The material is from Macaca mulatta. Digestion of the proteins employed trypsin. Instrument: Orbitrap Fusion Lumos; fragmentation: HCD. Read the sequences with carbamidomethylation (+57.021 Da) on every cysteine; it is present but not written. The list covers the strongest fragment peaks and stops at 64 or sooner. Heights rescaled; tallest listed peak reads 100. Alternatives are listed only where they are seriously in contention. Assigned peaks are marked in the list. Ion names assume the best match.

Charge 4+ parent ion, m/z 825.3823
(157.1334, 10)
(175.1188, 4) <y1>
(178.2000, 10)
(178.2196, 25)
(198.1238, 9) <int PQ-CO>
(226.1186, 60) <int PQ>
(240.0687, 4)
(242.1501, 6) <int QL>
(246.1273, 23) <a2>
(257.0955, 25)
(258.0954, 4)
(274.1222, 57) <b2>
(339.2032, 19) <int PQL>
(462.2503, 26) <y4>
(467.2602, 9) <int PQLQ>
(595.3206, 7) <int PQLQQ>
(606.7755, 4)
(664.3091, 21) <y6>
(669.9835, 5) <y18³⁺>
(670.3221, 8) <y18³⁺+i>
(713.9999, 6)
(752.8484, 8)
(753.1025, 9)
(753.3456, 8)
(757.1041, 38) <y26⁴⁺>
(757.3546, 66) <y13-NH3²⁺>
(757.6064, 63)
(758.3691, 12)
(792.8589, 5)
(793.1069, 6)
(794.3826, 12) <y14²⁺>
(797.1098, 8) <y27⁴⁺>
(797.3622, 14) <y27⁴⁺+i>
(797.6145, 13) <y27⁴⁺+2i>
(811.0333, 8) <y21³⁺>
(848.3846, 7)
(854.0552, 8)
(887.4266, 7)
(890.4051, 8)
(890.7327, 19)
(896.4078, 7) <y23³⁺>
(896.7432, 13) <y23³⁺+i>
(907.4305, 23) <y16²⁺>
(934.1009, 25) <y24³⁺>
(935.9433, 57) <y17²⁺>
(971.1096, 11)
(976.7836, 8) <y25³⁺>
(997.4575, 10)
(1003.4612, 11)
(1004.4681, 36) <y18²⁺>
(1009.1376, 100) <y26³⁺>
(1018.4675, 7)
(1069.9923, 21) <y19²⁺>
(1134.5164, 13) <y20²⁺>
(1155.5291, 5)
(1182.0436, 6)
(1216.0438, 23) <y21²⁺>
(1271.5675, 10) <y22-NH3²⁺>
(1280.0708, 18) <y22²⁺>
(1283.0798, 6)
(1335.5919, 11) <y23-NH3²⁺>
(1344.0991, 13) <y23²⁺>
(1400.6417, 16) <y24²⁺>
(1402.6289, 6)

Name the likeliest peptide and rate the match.
ICPQLQQYEMHGPEGLRVGYYDSDVMGR
Probability correct: 99%